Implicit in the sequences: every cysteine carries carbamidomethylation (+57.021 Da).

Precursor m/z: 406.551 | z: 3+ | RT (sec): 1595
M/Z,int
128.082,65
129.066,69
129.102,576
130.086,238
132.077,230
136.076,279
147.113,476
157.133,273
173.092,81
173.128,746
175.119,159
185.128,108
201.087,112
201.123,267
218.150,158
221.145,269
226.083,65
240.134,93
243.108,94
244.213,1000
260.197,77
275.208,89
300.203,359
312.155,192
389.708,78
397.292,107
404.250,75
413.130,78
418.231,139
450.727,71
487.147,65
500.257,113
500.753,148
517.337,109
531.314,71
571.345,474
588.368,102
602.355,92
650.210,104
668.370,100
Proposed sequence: SIQGDEAIEKK - 0.99
Mods: none | Elemental formula: C51H88N14O20 | Theoretical neutral mass: 1216.6299 Da | Matched intensity: 45% | Cleavages seen: 6 of 10 | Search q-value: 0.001 | Measured neutral mass: 1216.631 Da
Annotated peaks: 147.11 (y1); 275.21 (y2); 404.25 (y3); 517.34 (y4); 588.37 (y5); 201.12 (b2); 129.10 (y1-H2O); 130.09 (y1-NH3); 571.35 (y5-NH3); 500.26 (y9-H2O(2+)); 500.75 (y9-NH3(2+)); 312.16 (b3-NH3); 173.13 (a2)

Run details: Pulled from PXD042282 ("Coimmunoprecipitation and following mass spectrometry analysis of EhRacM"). The biological material was derived from Entamoeba histolytica HM-1:IMSS. Experimental condition: strain: HM-1:IMSS; material: trophozoites; genotype: empty vector (pEhEx-HA mock); treatment: DSP crosslinking; medium: BIS medium; extract: anti-HA co-immunoprecipitation eluate. Enzymatic digestion was performed using trypsin. Which instrument? Orbitrap Fusion Lumos.